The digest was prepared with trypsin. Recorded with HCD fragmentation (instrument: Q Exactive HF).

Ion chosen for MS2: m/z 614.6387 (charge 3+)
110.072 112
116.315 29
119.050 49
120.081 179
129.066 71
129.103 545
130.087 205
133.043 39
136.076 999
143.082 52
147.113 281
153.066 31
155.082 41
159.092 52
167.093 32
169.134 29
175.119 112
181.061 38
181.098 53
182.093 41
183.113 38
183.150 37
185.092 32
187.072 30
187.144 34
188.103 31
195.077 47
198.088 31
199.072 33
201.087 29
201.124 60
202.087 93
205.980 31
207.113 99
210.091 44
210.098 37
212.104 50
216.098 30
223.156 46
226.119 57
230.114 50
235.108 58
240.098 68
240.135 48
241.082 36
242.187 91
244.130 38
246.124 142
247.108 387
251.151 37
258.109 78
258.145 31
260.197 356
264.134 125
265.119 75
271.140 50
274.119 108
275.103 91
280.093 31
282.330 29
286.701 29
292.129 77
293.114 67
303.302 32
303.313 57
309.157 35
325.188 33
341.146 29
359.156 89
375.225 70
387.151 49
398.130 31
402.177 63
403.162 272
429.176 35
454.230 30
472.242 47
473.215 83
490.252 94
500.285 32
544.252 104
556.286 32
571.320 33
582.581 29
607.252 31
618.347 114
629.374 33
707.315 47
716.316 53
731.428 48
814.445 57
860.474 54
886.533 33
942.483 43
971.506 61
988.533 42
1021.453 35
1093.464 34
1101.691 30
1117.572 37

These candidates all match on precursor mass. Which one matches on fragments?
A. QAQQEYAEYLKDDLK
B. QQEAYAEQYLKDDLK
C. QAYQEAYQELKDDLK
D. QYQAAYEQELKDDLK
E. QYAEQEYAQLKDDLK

Option D. Number of matched b and y ions: 6 for A, 6 for B, 8 for C, 10 for D and 7 for E.

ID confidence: 99%
Identified fragments: 147.113 is y1; 260.197 is y2; 375.225 is y3; 490.252 is y4; 618.347 is y5; 731.428 is y6; 860.474 is y7; 988.533 is y8; 1117.572 is y9; 292.129 is b2; 129.103 is y1-18; 130.087 is y1-17; 242.187 is y2-18; 472.242 is y4-18; 971.506 is y8-17; 274.119 is b2-18; 275.103 is b2-17; 402.177 is b3-18; 403.162 is b3-17; 473.215 is b4-18; 544.252 is b5-18; 707.315 is b6-18; 1093.464 is b9-18; 264.134 is a2; 143.082 is internal AA; 207.113 is internal AY-28; 230.114 is internal EQ-28; 235.108 is internal AY; 240.098 is internal EQ-18; 244.130 is internal KD; 258.109 is internal EQ; 265.119 is internal YE-28; 271.140 is internal QAA; 293.114 is internal YE; 359.156 is internal KDD; 387.151 is internal EQE; 136.076 is imm(Y)